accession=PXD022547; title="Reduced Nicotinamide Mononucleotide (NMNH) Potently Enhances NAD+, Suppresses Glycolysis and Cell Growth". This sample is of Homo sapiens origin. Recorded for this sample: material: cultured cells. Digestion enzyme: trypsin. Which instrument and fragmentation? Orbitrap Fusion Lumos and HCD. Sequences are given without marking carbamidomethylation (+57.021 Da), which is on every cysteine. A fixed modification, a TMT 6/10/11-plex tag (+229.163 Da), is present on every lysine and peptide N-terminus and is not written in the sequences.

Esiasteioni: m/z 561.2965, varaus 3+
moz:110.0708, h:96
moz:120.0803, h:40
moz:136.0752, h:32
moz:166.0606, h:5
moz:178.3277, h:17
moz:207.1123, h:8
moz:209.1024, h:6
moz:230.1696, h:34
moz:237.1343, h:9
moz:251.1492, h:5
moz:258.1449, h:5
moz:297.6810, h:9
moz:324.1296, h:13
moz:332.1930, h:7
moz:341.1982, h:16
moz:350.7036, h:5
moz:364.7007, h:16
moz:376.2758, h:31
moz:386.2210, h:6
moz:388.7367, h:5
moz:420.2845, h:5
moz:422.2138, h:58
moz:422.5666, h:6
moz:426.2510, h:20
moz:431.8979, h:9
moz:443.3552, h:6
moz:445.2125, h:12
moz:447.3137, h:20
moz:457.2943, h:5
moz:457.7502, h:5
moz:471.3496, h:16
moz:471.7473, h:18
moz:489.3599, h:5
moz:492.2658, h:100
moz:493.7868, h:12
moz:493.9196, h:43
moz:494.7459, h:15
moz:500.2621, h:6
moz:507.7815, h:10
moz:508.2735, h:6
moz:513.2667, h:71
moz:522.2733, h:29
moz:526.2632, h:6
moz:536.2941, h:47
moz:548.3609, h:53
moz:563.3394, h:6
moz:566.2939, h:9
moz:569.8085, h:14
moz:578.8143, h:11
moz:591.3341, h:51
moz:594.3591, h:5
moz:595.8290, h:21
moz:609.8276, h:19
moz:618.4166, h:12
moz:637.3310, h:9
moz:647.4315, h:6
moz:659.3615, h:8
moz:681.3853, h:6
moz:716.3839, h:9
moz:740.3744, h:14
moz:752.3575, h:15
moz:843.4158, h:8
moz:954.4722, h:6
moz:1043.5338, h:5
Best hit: FDVHDVTLHADAI 0.99
Chemical formula: C73[13C]4H117N18[15N]O23
Precursor mass error: +0.1 ppm
Cleavages seen: 8 of 12
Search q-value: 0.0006
Protein match: Elongation factor 2 (EEF2, P13639)
Residues: 702-714
Residues whose order the peaks leave open: F1-D2, H9-D11, A12-I13
Interpreted peaks:
110.0708,imm(H)
120.0803,imm(F)
209.1024,internal-HA
230.1696,intact tag
237.1343,internal-VH
251.1492,internal-LH
324.1296,internal-HAD
364.7007,b4++
422.2138,b5++
471.7473,b6++
492.2658,b2
513.2667,b7-H2O++
522.2733,b7++
526.2632,y5
563.3394,a3
569.8085,b8-H2O++
578.8143,b8++
591.3341,b3
740.3744,b11++
843.4158,b5
1043.5338,b7